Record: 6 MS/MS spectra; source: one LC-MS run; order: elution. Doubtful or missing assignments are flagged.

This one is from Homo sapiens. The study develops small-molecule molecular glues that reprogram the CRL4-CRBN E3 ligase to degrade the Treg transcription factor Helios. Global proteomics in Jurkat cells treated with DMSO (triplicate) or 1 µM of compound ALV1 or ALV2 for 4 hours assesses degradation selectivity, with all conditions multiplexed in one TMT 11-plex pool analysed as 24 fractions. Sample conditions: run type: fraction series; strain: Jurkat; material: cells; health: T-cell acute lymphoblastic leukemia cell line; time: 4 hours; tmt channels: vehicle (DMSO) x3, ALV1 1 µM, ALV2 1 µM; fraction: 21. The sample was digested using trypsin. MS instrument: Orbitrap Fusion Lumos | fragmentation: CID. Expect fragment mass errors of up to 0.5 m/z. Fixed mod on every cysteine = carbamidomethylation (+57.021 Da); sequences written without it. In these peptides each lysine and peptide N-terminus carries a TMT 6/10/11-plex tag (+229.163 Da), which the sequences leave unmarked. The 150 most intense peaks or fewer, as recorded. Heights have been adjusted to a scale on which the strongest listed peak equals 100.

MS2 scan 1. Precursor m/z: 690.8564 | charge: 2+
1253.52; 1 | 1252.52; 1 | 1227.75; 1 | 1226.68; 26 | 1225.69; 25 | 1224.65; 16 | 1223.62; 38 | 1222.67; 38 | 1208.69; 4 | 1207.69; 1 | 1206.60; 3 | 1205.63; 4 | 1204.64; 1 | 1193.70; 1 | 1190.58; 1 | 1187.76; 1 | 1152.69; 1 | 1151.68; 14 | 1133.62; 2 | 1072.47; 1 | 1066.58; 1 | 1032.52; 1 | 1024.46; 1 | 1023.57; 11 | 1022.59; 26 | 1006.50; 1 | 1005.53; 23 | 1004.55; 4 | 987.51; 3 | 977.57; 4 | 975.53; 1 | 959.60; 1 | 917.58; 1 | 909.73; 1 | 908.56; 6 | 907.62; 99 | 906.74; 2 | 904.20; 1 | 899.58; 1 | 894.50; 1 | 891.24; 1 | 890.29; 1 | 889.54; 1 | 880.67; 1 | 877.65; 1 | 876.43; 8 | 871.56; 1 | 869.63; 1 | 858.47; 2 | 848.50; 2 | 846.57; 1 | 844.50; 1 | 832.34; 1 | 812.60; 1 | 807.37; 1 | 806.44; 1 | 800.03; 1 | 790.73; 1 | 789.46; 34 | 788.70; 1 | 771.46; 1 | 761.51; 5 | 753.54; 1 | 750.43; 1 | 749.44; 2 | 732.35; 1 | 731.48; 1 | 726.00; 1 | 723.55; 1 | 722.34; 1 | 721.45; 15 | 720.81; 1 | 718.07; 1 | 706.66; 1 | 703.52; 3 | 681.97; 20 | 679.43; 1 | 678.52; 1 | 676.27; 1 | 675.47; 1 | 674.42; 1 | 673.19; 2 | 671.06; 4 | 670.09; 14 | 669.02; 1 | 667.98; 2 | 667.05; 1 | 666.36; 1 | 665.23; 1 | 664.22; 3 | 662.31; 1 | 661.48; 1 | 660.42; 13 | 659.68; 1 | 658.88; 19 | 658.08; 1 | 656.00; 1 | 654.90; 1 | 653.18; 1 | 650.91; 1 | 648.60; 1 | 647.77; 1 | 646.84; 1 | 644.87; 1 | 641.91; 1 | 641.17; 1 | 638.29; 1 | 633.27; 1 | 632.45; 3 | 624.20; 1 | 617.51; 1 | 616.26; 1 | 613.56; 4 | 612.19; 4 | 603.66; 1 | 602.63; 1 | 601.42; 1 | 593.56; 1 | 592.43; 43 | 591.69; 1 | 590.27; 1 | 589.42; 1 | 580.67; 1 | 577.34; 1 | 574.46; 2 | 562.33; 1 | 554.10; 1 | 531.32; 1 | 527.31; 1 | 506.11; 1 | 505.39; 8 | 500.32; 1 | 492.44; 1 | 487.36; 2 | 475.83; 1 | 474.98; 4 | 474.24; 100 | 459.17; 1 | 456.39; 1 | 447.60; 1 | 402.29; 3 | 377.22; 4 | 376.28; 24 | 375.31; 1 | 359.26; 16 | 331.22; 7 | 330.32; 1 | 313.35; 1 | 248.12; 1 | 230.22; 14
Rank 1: EDWESEK 0.99
Intensity explained: 61%
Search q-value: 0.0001
Peak assignments: a1 (331.22), b1 (359.26), y1 (376.28), y1 M+1 (377.22), b2 (474.24), y2 (505.39), y3 (592.43), y3 M+1 (593.56), a3 (632.45), b3 (660.42), b3 M+1 (661.48), parent-H2O²⁺ (681.97), y4-H2O (703.52), y4 (721.45), y4 M+1 (722.34), a4 (761.51), b4 (789.46), b5-H2O (858.47), b5 (876.43), y5 (907.62), y5 M+1 (908.56), a6 (977.57), b6-H2O (987.51), y6-H2O (1004.55), b6 (1005.53), b6 M+1 (1006.50), y6 (1022.59), y6 M+1 (1023.57)

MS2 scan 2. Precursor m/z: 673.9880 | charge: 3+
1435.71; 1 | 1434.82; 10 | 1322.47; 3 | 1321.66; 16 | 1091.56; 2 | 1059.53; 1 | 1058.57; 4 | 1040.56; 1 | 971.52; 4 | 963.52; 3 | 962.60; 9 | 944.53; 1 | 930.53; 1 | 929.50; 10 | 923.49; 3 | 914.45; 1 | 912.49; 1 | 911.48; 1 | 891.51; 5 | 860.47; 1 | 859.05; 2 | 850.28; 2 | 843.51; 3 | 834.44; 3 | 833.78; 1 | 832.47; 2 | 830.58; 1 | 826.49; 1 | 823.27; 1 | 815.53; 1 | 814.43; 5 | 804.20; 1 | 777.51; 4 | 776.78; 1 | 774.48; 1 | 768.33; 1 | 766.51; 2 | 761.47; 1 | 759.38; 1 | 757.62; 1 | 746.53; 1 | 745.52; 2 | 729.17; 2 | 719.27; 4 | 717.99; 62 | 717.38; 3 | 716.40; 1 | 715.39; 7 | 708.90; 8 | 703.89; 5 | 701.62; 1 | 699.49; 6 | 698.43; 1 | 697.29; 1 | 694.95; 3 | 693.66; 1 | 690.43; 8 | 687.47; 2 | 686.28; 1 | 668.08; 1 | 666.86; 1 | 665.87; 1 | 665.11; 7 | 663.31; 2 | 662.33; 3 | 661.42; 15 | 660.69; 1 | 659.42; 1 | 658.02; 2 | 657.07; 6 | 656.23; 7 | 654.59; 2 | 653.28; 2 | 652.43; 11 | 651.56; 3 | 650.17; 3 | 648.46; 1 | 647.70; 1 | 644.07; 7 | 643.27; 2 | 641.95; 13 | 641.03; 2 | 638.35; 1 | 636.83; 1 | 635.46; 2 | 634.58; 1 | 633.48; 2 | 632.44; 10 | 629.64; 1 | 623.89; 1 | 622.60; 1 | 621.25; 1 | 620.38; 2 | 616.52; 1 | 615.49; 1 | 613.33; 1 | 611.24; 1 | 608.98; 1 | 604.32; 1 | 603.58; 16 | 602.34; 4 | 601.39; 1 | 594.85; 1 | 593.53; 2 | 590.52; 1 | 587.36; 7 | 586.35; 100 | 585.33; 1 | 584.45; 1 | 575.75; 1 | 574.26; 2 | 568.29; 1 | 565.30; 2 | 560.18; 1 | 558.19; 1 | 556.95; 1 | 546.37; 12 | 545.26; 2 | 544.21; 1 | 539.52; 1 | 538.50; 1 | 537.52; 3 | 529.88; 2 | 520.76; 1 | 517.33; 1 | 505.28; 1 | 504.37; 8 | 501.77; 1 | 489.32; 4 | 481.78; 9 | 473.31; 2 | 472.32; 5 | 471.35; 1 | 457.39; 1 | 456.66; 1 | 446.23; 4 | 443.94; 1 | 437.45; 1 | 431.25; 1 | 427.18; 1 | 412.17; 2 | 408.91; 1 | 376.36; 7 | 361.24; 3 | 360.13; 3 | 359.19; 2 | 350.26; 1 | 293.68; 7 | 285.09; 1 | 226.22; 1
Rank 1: EIMSSGGAEDDIPQGER 0.99
Intensity explained: 59%
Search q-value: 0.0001
Peak assignments: b1 (359.19), y3 (361.24), b8²⁺ (481.78), y4 (489.32), y9²⁺ (529.88), b9²⁺ (546.37), y5 (586.35), y5 M+1 (587.36), b3 or b10²⁺ (603.58), b11-H2O²⁺ (652.43), b11²⁺ (661.42), b4 (690.43), y6 (699.49), b12-H2O²⁺ (708.90), b12²⁺ (717.99), b5 (777.51), y7 (814.43), y7 M+1 (815.53), b6 (834.44), b15²⁺ (859.05), b7 (891.51), b16²⁺ (923.49), y8 (929.50), y8 M+1 (930.53), b8 (962.60), b8 M+1 (963.52), y9 (1058.57), y9 M+1 (1059.53), b9 (1091.56), b11 (1321.66), b11 M+1 (1322.47), b12 (1434.82), b12 M+1 (1435.71)

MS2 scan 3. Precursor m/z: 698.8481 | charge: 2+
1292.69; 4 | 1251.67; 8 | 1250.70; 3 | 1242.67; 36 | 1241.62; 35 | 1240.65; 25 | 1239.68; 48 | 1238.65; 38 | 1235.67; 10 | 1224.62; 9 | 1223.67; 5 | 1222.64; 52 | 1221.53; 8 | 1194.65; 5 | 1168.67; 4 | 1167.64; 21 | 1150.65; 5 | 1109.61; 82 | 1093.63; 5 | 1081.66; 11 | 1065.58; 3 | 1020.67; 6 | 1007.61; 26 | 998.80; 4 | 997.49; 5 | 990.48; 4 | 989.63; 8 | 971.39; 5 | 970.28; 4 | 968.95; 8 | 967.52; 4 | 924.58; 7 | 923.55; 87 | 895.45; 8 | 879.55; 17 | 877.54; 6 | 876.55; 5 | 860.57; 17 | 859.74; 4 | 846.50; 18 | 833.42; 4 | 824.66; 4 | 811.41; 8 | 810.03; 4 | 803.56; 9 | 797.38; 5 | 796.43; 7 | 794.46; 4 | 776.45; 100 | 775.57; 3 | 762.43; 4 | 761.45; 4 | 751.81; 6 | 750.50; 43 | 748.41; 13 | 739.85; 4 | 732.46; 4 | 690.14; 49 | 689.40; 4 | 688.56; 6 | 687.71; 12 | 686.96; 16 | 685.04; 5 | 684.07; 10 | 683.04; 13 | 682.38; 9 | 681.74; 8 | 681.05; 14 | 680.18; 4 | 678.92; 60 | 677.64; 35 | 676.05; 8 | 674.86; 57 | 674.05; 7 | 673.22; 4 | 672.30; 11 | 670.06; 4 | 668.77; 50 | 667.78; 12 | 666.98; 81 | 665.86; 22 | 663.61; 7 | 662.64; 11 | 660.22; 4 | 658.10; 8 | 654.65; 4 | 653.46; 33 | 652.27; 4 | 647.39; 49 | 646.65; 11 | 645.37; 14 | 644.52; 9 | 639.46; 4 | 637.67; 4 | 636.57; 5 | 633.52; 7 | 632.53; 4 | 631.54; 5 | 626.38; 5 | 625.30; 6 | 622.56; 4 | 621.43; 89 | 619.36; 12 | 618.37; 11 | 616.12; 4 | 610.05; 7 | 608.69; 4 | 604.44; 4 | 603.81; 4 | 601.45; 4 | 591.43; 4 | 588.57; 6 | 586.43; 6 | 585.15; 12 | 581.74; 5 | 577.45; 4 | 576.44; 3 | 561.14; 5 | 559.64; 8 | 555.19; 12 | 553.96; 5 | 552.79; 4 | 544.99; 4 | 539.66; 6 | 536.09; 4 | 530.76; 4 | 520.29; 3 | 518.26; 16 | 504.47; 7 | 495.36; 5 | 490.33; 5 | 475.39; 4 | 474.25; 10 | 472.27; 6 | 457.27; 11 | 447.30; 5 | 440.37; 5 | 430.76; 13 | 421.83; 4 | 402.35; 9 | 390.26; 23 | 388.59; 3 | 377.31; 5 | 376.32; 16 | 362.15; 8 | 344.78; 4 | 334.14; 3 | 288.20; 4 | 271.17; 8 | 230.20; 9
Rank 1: CQEEFWIR 0.99
Intensity explained: 35%
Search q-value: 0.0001
Peak assignments: y2 (288.20), b1 (390.26), y3 (474.25), y3 M+1 (475.39), a2 (490.33), b2 (518.26), y4-NH3 (604.44), a3 (619.36), y4 (621.43), y4 M+1 (622.56), b3 (647.39), parent-H2O²⁺ (690.14), y5-H2O (732.46), a4 (748.41), y5 (750.50), b4 (776.45), y6 (879.55), b5 (923.55), b5 M+1 (924.58), y7 (1007.61), b6 (1109.61), b7 (1222.64), b7 M+1 (1223.67)

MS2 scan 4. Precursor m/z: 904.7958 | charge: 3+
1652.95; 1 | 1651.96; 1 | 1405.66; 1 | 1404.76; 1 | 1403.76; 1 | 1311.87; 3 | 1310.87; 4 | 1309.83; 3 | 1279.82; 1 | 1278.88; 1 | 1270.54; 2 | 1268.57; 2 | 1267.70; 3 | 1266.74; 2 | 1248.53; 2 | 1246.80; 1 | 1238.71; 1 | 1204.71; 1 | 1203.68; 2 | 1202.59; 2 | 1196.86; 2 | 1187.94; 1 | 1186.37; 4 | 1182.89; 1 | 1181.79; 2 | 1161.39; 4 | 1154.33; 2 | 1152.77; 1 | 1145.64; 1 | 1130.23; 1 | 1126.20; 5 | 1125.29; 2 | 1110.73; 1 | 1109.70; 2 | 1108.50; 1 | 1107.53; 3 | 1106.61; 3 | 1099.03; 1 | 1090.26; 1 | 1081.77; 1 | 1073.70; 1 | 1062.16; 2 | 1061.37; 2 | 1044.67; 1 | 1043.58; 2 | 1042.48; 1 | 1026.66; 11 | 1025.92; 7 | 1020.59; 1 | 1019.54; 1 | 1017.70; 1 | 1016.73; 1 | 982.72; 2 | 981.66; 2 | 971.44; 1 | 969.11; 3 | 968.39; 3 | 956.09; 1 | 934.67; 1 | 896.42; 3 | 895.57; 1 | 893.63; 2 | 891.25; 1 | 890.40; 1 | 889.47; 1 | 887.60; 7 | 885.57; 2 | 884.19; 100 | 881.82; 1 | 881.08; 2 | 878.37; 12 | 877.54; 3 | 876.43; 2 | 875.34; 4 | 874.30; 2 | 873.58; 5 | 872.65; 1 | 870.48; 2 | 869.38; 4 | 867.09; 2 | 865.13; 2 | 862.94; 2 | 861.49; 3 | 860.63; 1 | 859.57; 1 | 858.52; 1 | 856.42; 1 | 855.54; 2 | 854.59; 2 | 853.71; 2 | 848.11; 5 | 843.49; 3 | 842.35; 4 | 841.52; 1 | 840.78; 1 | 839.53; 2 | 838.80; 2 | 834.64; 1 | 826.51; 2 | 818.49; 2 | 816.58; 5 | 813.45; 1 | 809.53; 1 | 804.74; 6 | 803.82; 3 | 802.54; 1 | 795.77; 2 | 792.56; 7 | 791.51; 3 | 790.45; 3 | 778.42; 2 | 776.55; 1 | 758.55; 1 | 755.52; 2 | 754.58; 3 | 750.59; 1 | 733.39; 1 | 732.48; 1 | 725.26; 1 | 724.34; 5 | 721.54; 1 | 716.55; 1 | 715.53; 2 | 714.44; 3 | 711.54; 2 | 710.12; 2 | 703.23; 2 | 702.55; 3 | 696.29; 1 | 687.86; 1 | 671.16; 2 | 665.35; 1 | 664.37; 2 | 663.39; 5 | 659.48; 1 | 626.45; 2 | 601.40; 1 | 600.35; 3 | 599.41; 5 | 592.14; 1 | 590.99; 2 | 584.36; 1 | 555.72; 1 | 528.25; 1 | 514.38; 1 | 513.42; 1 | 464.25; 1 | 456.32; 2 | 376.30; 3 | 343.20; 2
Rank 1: ILGLQVQQAEHCSIQDAQAAM(+15.99)R 0.90
Intensity explained: 5%
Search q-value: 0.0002
Peak assignments: y6 (663.39), y6 M+1 (664.37), y12²⁺ (702.55), b5 (754.58), b6 (853.71), b7 (981.66), y10 (1106.61), b10 (1309.83)

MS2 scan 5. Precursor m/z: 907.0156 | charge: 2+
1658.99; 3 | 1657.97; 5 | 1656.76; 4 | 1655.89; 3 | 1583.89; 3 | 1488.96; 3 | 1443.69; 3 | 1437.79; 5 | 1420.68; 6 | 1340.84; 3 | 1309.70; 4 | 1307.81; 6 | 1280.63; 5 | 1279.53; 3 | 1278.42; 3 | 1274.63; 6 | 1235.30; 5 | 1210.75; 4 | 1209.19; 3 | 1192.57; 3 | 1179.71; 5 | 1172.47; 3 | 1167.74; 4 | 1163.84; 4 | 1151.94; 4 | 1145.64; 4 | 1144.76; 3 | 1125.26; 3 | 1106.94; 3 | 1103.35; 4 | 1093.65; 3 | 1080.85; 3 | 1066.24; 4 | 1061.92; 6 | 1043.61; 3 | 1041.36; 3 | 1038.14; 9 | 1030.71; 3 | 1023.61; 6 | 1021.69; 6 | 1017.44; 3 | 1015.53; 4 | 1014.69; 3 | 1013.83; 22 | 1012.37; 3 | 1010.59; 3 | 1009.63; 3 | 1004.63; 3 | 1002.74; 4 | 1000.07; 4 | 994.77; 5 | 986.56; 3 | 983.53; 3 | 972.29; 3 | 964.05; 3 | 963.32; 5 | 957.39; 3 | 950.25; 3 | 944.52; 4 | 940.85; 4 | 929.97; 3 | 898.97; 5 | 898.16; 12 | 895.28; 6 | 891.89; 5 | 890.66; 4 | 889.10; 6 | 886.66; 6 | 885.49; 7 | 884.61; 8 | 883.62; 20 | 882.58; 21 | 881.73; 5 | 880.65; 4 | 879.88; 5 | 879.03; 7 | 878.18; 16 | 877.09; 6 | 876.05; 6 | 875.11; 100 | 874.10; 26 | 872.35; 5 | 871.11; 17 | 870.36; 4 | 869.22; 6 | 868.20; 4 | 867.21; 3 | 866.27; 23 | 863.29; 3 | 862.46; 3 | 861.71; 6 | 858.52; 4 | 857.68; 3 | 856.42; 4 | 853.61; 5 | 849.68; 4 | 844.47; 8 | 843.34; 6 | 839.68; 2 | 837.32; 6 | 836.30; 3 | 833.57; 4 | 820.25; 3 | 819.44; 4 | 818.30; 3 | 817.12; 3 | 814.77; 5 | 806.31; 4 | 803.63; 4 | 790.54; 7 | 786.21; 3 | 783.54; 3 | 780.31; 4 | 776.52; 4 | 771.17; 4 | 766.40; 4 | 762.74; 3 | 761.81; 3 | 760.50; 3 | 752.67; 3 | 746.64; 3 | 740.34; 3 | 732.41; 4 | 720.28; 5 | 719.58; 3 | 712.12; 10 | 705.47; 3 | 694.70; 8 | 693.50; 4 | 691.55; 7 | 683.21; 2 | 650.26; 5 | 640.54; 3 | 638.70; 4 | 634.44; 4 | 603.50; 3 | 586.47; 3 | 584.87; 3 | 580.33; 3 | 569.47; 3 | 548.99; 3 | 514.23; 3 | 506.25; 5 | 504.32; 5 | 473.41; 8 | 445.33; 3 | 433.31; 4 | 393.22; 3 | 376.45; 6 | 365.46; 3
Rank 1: YLQGVYQEVGAK 0.90
Intensity explained: 9%
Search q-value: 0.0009
Peak assignments: y1 (376.45), b1 (393.22), y4 (603.50), b3 (634.44), b4 (691.55), b5 (790.54), parent-H2O²⁺ (898.16), y7 (1023.61), y9 (1179.71), b8 (1210.75), y10 (1307.81), b9 (1309.70), b11 (1437.79)

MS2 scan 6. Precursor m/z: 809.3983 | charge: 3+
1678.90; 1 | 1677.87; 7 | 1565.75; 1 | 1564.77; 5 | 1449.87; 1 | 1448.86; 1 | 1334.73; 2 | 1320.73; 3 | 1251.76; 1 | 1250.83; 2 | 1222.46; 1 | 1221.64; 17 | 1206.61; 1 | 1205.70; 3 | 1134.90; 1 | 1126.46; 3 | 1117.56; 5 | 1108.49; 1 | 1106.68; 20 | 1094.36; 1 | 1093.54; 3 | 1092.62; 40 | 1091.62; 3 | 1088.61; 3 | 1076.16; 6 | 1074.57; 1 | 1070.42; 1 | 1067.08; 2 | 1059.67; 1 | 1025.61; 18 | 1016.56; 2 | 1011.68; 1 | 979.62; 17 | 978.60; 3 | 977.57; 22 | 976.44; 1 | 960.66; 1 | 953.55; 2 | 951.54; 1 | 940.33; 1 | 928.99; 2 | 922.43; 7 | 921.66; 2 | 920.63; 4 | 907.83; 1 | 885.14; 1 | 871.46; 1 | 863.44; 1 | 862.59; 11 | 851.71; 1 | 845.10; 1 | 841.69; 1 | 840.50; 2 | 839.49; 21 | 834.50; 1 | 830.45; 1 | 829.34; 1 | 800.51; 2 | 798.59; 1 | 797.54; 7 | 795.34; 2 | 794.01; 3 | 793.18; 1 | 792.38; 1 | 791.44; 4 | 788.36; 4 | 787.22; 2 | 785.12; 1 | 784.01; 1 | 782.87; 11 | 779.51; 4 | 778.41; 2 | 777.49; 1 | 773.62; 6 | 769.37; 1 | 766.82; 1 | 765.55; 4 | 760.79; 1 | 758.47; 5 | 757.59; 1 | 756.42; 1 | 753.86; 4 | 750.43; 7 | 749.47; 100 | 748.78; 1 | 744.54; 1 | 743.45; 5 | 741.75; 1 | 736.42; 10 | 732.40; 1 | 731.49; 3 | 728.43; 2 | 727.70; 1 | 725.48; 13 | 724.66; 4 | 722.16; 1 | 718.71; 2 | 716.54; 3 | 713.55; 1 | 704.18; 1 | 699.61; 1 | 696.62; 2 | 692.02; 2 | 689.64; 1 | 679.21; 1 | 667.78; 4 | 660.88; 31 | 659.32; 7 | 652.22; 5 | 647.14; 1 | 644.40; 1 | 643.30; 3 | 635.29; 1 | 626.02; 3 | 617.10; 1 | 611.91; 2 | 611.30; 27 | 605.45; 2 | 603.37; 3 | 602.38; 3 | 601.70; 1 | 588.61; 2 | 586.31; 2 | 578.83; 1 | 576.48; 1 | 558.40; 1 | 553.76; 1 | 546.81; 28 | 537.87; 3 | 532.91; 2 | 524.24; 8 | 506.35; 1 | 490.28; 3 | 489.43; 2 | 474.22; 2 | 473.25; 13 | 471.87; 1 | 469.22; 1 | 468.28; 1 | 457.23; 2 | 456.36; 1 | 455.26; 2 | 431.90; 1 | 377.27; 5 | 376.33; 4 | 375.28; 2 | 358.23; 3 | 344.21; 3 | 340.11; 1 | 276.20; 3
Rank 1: VM(+15.99)EMADGIEVEDLPQFTTR 0.80 or VMEM(+15.99)ADGIEVEDLPQFTTR 0.15
Peak assignments, assuming the first: y2 (276.20), y6²⁺ (375.28), y3 (377.27), y8²⁺ (489.43), y4 (524.24), b8²⁺ (546.81), b9-H2O²⁺ (602.38), b9²⁺ (611.30), b10²⁺ (660.88), y12²⁺ (724.66), b11²⁺ (725.48), y6-H2O (731.49), y6-H2O M+1 (732.40), b4 (736.42), y6 (749.47), y6 M+1 (750.43), a5 (779.51), b12²⁺ (782.87), b13²⁺ (839.49), y7 (862.59), y7 M+1 (863.44), b6 (922.43), y8 (977.57), y8 M+1 (978.60), b7 (979.62), b16²⁺ (1025.61), b17²⁺ (1076.16), y9-H2O (1088.61), b8 (1092.62), b8 M+1 (1093.54), y9 (1106.68), b18-H2O²⁺ (1117.56), y10 (1205.70), y10 M+1 (1206.61), b9 (1221.64), b9 M+1 (1222.46), b10 (1320.73), y11 (1334.73), b12 (1564.77), b12 M+1 (1565.75), b13 (1677.87), b13 M+1 (1678.90)